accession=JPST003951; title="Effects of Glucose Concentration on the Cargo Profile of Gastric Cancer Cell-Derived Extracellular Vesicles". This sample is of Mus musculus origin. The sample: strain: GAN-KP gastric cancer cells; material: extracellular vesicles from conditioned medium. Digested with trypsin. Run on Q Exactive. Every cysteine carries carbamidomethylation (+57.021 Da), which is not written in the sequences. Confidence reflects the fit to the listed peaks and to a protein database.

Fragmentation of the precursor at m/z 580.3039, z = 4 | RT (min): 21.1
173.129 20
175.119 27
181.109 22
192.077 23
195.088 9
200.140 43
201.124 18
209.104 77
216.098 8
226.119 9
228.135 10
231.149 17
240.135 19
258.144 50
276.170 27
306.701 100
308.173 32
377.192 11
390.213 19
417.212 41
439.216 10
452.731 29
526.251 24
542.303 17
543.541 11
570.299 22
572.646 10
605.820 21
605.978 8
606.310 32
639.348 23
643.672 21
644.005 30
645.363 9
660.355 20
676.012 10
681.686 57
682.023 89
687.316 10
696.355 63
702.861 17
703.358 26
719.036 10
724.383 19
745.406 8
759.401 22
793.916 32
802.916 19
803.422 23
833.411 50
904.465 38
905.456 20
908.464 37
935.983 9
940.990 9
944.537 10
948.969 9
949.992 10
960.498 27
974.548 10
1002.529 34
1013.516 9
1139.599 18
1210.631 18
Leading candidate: FKNLASRPYSLHAHGLSYEK
Estimated confidence: good
Competing matches: none
Modified residues: none
Chemical formula: C106H160N30O29
Monoisotopic mass: 2317.1967 Da
Precursor mass error: -4.4 ppm
Matched intensity: 49%
Measured neutral mass: 2317.186 Da
What each peak is:
439.216  y3
526.251  y4
696.355  y6
833.411  y7
417.212  y7^2+
904.465  y8
452.731  y8^2+
702.861  y12^2+
908.464  y16^2+
605.978  y16^3+
643.672  y17^3+
724.383  y19^3+
543.541  y19^4+
276.170  b2
390.213  b3
639.348  b11^2+
681.686  b18^3+
258.144  y2-H2O
802.916  b14-H2O^2+
803.422  b14-NH3^2+
1013.516  b18-NH3^2+
308.173  internal HGL
644.005  y17^3+ iso1
682.023  b18^3+ iso1
703.358  y12^2+ iso1